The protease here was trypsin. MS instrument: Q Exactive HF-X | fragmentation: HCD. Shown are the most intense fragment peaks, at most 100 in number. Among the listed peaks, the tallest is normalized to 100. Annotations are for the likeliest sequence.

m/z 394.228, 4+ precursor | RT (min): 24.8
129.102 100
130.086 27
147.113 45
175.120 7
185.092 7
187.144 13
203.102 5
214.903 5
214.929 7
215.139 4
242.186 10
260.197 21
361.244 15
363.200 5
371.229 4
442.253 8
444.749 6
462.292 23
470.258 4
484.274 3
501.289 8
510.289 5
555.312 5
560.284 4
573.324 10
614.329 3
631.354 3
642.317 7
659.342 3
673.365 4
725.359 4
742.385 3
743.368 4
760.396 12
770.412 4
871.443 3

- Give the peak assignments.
  147.113 y(1) +K; 260.197 y(2) +I; 361.244 y(3) +T; 462.292 y(4) +T; 242.186 b(2) +IK; 371.229 b(3) +E; 442.253 b(7)²⁺; 129.102 y(1)-H2O; 130.086 y(1)-NH3; 573.324 y(5)-NH3; 185.092 int(TT-H2O); 187.144 int(TI-CO); 203.102 int(TT); 215.139 int(TI)

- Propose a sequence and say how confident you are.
  IKELRENTQTTIK (near certain)

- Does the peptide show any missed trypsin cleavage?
  Yes: after K2 and R5 (2 in all).